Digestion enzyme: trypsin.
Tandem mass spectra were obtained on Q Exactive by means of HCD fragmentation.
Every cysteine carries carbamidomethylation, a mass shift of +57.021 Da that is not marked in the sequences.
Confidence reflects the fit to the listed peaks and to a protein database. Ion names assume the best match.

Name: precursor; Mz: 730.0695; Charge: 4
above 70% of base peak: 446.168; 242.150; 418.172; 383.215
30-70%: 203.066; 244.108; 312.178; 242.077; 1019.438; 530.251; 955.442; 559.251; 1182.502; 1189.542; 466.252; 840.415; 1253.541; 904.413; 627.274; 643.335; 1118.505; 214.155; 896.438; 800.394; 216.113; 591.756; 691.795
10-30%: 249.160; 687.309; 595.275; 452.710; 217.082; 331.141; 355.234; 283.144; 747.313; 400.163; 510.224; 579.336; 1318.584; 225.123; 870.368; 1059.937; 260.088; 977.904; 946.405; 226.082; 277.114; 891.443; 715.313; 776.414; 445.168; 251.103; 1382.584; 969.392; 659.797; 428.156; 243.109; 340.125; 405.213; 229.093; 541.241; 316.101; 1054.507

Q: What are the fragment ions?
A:
| m/z | ion |
|---|---|
| 203.066 | b2 |
| 214.155 | internal-IQ-CO |
| 216.113 | internal-GW-CO |
| 217.082 | internal-SE |
| 229.093 | internal-NN |
| 242.077 | b3-H2O |
| 242.150 | internal-IQ |
| 243.109 | internal-NQ |
| 244.108 | internal-GW |
| 251.103 | internal-YS |
| 260.088 | b3 |
| 312.178 | y2 |
| 331.141 | internal-SGW |
| 355.234 | internal-IQL |
| 383.215 | y3 |
| 405.213 | internal-QLY |
| 418.172 | a4 |
| 428.156 | b4-H2O |
| 445.168 | internal-SENN |
| 446.168 | b4 |
| 452.710 | y7^2+ |
| 466.252 | y4-CH4SO |
| 510.224 | y8^2+ |
| 530.251 | y4 |
| 541.241 | b5-H2O |
| 559.251 | b5 |
| 579.336 | y5-CH4SO |
| 591.756 | y9^2+ |
| 595.275 | y10-CH4SO^2+ |
| 627.274 | y10^2+ |
| 643.335 | y5 |
| 659.797 | y11-CH4SO^2+ |
| 687.309 | b6 |
| 691.795 | y11^2+ |
| 747.313 | y12-NH3^2+ |
| 800.394 | b7 |
| 840.415 | y7-CH4SO |
| 904.413 | y7 |
| 955.442 | y8-CH4SO |
| 969.392 | y16-NH3^2+ |
| 977.904 | y16^2+ |
| 1019.438 | y8 |
| 1118.505 | y9-CH4SO |
| 1182.502 | y9 |
| 1189.542 | y10-CH4SO |
| 1253.541 | y10 |
| 1318.584 | y11-CH4SO |
| 1382.584 | y11 |

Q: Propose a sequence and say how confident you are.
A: DSGWIQLYSENNQEAYDNM[+15.9949]LM[+15.9949]AHR - 0.99

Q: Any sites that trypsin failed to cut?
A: None.